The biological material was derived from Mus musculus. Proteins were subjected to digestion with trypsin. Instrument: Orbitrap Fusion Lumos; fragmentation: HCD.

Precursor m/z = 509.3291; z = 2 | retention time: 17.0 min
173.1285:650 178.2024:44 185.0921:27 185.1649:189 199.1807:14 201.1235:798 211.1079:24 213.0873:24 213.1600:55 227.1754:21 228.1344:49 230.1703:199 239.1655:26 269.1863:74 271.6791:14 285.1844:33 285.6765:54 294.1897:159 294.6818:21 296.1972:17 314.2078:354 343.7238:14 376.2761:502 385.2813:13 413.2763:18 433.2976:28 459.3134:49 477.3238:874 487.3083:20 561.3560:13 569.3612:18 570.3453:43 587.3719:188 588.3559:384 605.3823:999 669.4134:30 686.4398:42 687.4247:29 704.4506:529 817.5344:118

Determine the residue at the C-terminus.
Lysine (K)

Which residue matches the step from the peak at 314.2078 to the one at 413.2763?
With a residue mass of 99.0684, valine (V) matches the gap of 99.0685.

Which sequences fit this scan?
SLLVQTK(+229.16)
Reliability: 0.99

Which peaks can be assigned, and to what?
376.2761 [y1 +K(+229.16)] | 477.3238 [y2 +T] | 605.3823 [y3 +Q] | 704.4506 [y4 +V] | 817.5344 [y5 +L] | 201.1235 [b2 +SL] | 314.2078 [b3 +L] | 413.2763 [b4 +V] | 459.3134 [y2-H2O] | 587.3719 [y3-H2O] | 588.3559 [y3-NH3] | 686.4398 [y4-H2O] | 687.4247 [y4-NH3] | 343.7238 [y4-H2O++] | 296.1972 [b3-H2O] | 173.1285 [a2] | 385.2813 [a4] | 185.1649 [int(LV-CO)] | 199.1807 [int(LL-CO)] | 213.1600 [int(LV)] | 227.1754 [int(LL)] | 228.1344 [int(VQ)] | 230.1703 [cleaved tag]

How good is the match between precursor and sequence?
+0.4 ppm, based on a calculated m/z of 509.3289.

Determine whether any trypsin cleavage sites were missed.
Zero.